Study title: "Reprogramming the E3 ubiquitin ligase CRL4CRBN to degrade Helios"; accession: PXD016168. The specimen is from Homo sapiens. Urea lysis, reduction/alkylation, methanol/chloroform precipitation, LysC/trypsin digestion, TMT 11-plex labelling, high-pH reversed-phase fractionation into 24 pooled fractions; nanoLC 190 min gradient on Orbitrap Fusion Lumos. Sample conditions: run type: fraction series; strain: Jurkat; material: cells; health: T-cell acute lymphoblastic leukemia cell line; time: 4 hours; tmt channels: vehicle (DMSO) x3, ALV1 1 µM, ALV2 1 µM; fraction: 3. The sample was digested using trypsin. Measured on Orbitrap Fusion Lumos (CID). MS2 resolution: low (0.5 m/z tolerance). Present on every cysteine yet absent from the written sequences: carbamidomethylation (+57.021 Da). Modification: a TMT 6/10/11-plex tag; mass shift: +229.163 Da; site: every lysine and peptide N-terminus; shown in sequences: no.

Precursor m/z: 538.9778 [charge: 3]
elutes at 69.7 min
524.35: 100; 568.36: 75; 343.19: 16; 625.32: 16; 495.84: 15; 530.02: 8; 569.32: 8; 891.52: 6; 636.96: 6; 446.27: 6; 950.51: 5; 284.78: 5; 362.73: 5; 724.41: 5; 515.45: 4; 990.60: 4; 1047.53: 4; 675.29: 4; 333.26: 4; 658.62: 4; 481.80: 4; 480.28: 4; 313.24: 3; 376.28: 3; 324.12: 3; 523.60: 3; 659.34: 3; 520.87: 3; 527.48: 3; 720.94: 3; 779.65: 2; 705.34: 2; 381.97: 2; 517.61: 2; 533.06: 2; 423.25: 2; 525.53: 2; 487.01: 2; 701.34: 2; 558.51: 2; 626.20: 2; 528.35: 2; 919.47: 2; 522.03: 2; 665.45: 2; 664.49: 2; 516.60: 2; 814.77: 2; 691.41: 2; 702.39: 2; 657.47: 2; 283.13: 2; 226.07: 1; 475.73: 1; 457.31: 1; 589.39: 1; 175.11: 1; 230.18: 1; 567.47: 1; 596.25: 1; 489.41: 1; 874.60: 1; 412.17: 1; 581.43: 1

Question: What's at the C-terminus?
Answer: Arginine, symbol R.

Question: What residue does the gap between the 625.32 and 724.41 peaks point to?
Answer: The match is valine (V): gap 99.09, residue mass 99.07.

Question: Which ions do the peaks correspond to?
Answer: y3 +PAR 343.19, y6 +GPQ 625.32, y6(2+) 313.24, y7 +V 724.41, y7(2+) 362.73, y9 +PE 950.51, b6 891.52, b6(2+) 446.27, b7 +V 990.60, b7(2+) 495.84, b12(2+) 720.94, y10(2+) or b8(2+) 524.35, y5 or b3 568.36, y6 13C 626.20

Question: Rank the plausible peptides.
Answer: LPQPPEVGPQPAR (near certain, 99%)

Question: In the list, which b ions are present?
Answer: b6, b7 and b12.